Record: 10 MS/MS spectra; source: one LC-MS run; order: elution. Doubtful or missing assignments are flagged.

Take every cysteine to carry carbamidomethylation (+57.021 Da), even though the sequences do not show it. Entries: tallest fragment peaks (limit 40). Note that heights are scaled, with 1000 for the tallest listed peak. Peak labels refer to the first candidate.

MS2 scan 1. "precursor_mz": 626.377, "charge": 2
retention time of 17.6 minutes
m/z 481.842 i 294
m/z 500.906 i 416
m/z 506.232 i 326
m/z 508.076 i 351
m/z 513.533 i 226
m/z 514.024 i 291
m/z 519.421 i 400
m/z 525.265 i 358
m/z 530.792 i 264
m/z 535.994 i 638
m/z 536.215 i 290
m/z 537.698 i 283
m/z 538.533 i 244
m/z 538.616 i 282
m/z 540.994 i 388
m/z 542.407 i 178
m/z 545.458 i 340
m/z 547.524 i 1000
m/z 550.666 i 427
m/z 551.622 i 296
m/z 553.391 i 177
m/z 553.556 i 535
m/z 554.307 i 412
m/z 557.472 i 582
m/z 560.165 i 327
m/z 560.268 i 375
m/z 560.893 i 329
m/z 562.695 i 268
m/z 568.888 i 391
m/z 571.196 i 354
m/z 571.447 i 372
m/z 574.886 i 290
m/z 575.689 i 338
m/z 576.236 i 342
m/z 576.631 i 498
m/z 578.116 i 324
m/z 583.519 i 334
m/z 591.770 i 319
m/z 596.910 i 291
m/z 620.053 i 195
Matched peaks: nothing assigned
Sequences that fit: unknown

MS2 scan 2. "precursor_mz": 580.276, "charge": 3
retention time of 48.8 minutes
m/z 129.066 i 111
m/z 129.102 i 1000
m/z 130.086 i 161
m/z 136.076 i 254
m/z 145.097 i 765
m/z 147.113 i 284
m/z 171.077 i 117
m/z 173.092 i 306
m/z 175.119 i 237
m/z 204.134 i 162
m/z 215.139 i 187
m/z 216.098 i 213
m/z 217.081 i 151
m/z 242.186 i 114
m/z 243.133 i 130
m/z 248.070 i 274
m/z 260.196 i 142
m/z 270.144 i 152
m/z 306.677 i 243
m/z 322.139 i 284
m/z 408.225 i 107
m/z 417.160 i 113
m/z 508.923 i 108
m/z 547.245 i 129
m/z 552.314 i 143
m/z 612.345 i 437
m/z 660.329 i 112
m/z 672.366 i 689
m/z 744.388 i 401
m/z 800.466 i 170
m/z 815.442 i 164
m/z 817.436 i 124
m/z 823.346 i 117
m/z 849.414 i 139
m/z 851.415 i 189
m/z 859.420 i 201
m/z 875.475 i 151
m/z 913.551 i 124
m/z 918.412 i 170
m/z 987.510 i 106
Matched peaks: nothing assigned
Sequences that fit: none found

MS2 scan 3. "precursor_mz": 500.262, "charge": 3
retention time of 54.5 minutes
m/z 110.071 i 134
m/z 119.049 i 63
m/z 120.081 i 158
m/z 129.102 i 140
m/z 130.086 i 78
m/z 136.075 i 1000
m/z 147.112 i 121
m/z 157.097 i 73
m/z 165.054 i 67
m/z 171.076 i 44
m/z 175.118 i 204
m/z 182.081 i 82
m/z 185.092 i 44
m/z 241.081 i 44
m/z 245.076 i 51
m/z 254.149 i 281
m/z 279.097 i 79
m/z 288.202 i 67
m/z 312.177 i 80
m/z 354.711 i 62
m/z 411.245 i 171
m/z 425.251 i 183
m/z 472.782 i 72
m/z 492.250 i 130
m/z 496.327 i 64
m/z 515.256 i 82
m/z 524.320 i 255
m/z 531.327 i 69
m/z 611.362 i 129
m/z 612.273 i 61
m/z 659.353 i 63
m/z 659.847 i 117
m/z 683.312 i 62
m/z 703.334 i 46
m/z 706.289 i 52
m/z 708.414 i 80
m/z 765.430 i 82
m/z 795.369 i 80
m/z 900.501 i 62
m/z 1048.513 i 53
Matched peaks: nothing assigned
Sequences that fit: no peptide assigned

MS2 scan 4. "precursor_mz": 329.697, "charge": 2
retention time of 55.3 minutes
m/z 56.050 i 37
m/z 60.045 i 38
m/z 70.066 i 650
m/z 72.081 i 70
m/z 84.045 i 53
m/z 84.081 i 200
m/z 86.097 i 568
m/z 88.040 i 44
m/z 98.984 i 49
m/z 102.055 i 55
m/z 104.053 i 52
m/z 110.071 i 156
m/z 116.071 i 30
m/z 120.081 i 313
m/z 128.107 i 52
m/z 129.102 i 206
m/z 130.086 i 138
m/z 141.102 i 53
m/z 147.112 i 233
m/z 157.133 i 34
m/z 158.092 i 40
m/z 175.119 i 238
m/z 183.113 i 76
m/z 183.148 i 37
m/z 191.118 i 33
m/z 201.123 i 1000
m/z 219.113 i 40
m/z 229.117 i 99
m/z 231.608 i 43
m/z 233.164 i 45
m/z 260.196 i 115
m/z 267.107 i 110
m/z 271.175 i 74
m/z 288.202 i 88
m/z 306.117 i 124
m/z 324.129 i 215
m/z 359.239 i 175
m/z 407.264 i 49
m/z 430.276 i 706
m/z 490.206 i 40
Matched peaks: nothing assigned
Sequences that fit: unassigned

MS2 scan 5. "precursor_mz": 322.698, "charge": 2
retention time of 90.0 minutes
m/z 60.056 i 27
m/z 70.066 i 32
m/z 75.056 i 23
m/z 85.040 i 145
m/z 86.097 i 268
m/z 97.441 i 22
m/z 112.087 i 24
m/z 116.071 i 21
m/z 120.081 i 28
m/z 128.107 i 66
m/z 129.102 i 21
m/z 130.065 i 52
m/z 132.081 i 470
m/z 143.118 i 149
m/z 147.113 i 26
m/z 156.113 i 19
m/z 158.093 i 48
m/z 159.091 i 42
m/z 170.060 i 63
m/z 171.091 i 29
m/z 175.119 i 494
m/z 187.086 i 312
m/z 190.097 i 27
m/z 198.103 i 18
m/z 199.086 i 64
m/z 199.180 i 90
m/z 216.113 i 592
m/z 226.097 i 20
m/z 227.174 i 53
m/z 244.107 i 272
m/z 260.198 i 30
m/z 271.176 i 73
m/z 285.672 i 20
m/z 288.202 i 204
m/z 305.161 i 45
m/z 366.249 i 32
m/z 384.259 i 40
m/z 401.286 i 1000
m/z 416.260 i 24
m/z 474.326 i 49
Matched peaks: nothing assigned
Sequences that fit: unidentified

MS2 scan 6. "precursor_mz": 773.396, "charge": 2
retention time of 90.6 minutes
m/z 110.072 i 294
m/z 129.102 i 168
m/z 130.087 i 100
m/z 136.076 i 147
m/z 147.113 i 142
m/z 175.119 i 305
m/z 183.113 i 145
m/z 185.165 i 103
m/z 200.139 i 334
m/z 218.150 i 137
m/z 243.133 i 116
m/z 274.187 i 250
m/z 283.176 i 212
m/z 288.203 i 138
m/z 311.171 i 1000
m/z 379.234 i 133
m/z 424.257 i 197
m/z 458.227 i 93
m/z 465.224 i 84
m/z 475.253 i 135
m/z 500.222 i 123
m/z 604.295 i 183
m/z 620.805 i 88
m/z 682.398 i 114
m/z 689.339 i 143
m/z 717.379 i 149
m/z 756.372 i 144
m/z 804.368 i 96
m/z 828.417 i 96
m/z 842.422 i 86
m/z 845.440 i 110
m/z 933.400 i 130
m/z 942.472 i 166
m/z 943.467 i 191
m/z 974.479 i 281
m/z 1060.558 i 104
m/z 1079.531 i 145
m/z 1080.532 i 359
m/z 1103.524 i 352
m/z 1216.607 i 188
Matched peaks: nothing assigned
Sequences that fit: no peptide assigned

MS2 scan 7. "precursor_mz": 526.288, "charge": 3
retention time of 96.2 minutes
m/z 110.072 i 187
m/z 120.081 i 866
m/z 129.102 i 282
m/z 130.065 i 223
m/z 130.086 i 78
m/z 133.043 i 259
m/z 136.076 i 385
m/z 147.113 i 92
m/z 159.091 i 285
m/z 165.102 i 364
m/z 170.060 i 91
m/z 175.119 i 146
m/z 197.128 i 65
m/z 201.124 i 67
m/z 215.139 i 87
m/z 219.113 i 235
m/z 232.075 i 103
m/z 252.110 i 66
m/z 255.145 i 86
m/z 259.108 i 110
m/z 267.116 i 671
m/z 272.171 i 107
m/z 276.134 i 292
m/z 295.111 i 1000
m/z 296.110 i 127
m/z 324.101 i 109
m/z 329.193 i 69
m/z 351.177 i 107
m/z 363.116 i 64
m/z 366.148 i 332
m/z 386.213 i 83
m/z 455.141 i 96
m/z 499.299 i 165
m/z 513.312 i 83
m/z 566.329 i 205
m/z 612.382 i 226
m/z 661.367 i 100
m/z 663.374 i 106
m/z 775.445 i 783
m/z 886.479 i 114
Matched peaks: nothing assigned
Sequences that fit: no peptide assigned

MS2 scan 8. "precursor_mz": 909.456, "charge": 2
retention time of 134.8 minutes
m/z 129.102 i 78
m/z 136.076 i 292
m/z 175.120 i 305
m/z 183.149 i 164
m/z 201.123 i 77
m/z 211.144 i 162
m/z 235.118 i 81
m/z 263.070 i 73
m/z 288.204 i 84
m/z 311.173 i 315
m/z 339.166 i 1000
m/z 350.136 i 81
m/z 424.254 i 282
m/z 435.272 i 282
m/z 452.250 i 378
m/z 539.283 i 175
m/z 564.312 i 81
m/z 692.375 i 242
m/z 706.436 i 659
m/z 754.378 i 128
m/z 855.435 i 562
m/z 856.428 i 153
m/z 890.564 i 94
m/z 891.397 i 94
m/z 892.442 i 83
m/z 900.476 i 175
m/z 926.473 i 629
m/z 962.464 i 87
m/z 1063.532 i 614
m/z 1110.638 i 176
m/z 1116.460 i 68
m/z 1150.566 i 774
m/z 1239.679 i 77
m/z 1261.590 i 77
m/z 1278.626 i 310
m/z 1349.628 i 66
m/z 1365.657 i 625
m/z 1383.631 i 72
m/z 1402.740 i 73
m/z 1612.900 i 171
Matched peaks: nothing assigned
Sequences that fit: no reliable match

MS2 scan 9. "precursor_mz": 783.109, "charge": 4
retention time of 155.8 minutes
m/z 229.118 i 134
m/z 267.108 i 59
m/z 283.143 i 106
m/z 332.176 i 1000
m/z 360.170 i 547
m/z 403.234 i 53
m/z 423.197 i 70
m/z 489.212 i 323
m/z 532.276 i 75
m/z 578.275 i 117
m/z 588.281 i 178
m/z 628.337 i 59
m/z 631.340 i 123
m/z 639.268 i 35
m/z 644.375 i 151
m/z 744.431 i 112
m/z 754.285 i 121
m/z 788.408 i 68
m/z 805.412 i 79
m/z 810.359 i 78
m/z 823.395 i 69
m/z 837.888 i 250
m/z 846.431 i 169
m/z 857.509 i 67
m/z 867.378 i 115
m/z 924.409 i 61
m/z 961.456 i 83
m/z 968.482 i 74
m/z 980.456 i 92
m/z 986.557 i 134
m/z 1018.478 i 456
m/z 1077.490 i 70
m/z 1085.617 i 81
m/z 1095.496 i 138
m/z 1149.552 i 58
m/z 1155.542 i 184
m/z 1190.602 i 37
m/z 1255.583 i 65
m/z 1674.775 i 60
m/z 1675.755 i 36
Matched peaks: nothing assigned
Sequences that fit: not identified

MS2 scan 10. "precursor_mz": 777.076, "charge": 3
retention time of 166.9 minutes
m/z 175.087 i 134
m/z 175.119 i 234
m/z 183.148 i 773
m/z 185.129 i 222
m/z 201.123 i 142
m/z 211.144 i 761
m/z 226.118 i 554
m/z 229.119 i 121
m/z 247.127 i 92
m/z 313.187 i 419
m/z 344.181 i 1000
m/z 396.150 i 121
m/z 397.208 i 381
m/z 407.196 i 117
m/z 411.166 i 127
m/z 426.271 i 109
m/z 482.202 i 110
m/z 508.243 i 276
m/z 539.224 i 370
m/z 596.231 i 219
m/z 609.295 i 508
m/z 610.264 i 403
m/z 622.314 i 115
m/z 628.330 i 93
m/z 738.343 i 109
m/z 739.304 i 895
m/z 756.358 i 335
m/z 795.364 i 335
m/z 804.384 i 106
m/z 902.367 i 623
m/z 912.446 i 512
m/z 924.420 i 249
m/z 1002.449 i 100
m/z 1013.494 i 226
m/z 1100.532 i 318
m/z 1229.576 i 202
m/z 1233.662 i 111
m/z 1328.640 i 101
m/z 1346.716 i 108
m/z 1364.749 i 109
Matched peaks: 247.127 = y2 +LD, 344.181 = y3 +P, 185.129 = b2 +AL, 313.187 = b3 +Q, 426.271 = b4 +L, 1233.662 = b11, 1364.749 = b12 +M, 229.119 = y2-H2O, 738.343 = y7-NH3, 1346.716 = b12-H2O, 397.208 = PIAD internal, 622.314 = PIADPQ internal
Sequences that fit: {"ALQLLDEVLHTMPIADPQPLD": "90%"}

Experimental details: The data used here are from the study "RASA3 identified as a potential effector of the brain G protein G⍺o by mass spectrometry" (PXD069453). Source organism: Mus musculus. The study asks whether activated Gαo directly binds effector proteins in the brain. Gαo complexes were immunopurified from mouse brain lysates pretreated with GDP or GTPγS, with control IgG immunoprecipitations as negative controls, in triplicate, and analysed by LC-MS/MS to find proteins enriched with active Gαo. Recorded for this sample: material: whole brain lysate immunoprecipitate; treatment: anti-Gαo IP, GTPγS; dose: 100 µM nucleotide; extract: gel plug in-gel tryptic digest. Digestion protease: trypsin. For these measurements the instrument was Q Exactive Plus.